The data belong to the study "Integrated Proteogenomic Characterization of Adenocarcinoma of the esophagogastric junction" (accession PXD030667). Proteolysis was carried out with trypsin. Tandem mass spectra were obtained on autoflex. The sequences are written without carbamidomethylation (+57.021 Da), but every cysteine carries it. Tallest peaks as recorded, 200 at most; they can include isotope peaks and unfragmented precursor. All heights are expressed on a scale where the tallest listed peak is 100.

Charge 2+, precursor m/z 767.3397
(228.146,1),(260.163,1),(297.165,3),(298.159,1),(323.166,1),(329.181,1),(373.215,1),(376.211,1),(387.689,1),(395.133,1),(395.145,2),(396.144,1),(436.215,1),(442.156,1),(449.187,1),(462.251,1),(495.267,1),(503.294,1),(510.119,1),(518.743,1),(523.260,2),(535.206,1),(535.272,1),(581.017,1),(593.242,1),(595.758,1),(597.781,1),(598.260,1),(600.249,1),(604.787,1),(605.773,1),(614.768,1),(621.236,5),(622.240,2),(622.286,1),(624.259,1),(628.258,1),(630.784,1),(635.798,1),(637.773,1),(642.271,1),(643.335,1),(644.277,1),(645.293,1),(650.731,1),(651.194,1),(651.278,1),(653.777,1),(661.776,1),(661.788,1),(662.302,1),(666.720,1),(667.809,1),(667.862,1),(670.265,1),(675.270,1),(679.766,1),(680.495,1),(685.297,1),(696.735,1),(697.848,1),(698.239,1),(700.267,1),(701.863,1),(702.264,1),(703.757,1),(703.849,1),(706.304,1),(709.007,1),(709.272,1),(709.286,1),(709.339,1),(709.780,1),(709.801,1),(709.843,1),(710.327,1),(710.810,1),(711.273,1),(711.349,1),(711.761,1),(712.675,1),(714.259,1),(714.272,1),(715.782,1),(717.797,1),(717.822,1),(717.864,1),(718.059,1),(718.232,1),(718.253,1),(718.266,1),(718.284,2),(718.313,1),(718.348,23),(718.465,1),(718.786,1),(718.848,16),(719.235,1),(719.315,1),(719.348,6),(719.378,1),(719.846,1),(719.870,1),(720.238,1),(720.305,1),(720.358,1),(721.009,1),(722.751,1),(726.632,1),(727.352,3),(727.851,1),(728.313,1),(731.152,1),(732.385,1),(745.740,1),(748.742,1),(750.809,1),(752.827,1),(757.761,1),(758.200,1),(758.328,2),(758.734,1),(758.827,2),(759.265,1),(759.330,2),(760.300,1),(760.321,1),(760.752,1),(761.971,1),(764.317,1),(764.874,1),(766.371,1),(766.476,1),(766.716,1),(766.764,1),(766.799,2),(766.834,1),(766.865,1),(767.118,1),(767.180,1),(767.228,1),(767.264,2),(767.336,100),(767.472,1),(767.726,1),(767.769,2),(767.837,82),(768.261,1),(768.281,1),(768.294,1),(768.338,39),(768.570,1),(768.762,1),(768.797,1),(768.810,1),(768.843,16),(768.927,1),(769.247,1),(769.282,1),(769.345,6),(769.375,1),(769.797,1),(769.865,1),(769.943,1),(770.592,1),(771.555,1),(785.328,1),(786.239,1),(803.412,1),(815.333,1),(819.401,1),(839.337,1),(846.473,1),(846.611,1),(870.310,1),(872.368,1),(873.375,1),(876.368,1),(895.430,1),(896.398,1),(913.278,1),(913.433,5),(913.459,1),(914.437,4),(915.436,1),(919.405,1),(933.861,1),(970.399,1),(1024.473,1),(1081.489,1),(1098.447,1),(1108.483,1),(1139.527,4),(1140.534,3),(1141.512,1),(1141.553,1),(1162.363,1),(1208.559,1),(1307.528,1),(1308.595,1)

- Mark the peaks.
  436.215 y4 | 662.302 y6 +PE | 913.433 y9 +PPG | 1139.527 y11 +PE | 653.777 y12^2 +S(+79.97) | 228.146 b2 +RA | 395.145 b3 +S(+79.97) | 621.236 b5 +PE | 718.284 b6 +P | 815.333 b7 +P | 872.368 b8 +G | 1098.447 b10 +PE | 593.242 b11^2 +S | 645.293 y6-NH3 | 895.430 y9-H2O | 896.398 y9-NH3 | 1024.473 y10-H2O | 1208.559 y12-H3PO4 | 604.787 y12-H3PO4^2 | 297.165 b3-H3PO4 | 523.260 b5-H3PO4 | 700.267 b6-H2O | 387.689 b8-H3PO4^2 | 628.258 b12-NH3^2 | 718.348 prec-H3PO4^2 | 758.328 prec-H2O^2 | 758.827 prec-NH3^2 | 767.336 prec^2 | 396.144 b3 iso1 | 622.240 b5 iso1 | 718.848 prec-H3PO4^2 iso1 | 719.348 prec-H3PO4^2 iso2 | 719.846 prec-H3PO4^2 iso3 | 759.330 prec-NH3^2 iso1 | 914.437 y9 iso1 | 915.436 y9 iso2 | 1140.534 y11 iso1

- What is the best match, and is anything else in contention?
  RAS(+79.97)PEPPGPESSSR (high, 99%)

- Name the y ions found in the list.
  y4, y6, y9, y11 and y12.

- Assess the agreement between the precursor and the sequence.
  Using the theoretical m/z of 767.3383, one obtains an error of +1.8 ppm.

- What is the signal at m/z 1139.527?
  Assignment for m/z 1139.527: y11, i.e. the last 11 residues (PEPPGPESSSR), charge 1+.